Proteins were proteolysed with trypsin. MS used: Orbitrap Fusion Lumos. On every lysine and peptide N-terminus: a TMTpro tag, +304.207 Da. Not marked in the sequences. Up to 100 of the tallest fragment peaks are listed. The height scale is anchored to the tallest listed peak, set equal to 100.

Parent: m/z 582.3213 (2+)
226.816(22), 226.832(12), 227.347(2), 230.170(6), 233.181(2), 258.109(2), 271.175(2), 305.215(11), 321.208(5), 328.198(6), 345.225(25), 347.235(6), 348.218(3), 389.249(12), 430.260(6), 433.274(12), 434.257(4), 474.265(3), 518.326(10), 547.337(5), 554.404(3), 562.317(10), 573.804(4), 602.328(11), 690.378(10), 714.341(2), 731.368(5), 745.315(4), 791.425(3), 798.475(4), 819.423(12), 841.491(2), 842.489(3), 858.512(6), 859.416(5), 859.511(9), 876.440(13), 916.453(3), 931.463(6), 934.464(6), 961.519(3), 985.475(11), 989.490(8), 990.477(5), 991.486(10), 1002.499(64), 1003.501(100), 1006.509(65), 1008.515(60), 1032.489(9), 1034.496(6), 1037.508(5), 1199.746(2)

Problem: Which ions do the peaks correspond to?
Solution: y2-NH3 at 271.175 | tag ion at 305.215 | y3-NH3 at 328.198 | y3 at 345.225 | b1 at 433.274 | y4 at 474.265 | b2 at 562.317 | parent-NH3++ at 573.804 | y5 at 602.328 | b3 at 690.378 | y6-NH3 at 714.341 | y6 at 731.368 | a4 at 791.425 | b4 at 819.423 | b5-NH3 at 859.416 | b5 at 876.440

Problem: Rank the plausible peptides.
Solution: QEQEGLR
Chance of being right: 99%

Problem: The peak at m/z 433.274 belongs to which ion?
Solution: m/z 433.274 represents b1, namely the first residue (Q), charge 1+.

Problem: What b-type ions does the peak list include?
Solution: b1, b2, b3, b4 and b5.

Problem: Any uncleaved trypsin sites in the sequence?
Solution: Missed cleavages: none.